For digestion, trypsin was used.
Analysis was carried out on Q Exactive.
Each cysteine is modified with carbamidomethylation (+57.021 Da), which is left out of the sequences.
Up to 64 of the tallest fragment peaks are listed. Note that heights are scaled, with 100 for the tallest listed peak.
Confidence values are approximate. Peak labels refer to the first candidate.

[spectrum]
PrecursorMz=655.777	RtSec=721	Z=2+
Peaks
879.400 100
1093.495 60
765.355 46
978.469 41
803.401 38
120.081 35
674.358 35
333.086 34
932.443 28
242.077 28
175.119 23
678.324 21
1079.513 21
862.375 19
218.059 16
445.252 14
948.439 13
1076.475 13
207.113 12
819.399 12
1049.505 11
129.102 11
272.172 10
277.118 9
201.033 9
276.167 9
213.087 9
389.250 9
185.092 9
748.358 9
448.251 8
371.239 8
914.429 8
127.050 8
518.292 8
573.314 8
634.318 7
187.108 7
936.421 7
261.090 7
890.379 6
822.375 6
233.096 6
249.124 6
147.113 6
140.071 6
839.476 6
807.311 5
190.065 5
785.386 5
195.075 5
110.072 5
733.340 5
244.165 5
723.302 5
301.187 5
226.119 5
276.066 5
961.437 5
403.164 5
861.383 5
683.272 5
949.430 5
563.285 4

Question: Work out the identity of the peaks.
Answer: 175.119 (y1), 190.065 (a2), 218.059 (b2), 276.066 (internal CD), 276.167 (y2), 333.086 (b3), 371.239 (y3-H2O), 389.250 (y3), 403.164 (internal CEI), 518.292 (y4), 678.324 (y5), 765.355 (y6), 861.383 (y7-H2O), 862.375 (y7-NH3), 879.400 (y7), 961.437 (y8-NH3), 978.469 (y8), 1076.475 (y9-NH3), 1093.495 (y9)

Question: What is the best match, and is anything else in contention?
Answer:
  GCDVNSCEITR - 99%

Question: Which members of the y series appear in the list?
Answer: y1, y2, y3, y4, y5, y6, y7, y8 and y9.

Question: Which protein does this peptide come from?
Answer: Coronin (412080, A0A7M7GZA0), residues 323 to 333.

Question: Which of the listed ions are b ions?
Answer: b2 and b3.